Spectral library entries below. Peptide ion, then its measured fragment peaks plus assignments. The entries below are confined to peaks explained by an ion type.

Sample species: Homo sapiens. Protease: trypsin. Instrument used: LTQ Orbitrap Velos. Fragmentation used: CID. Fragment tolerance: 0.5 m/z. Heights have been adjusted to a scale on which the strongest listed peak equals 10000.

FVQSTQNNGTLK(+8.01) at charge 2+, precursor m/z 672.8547
219.2 1615 a2
247.1 1886 b2
375.3 1925 b3
540.5 10000 y5
545.3 2288 b5-H2O
549.6 4105 y10++
636.4 3382 y6-H2O
765.5 2919 y7-NH3
782.5 6230 y7
783.4 2164 y7 isotope
787.4 1900 b7-H2O
883.5 5522 y8
970.5 6037 y9
971.5 2610 y9 isotope
Est. probability: 99%

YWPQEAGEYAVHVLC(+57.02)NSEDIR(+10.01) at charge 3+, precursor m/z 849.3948
298.2 408 y2
322.2 226 a2
350.2 467 b2
727.5 894 y19-NH3+++ or y19-H2O+++
733.3 10000 y19+++
903.3 259 y7
921.9 879 y16++
950.6 870 b16-H2O++
986.5 1243 y17++
1016.4 613 y8
1017.3 211 y8 isotope
1099.1 8608 y19++
1115.5 277 y9
1125.1 306 b19++
Est. probability: 99%

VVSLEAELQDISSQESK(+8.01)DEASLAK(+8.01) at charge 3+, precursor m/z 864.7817
510.4 274 b5-H2O
655.1 445 y12++
698.5 840 y13++
755.2 962 y14++
812.3 992 y15++
876.5 555 y16++
933.2 3188 y17++
964.6 297 y9
997.6 3774 y18++
1033.2 7188 y19++
1097.4 2954 y20++
1154.3 1781 y21++
1197.8 10000 y22++
Est. probability: 99%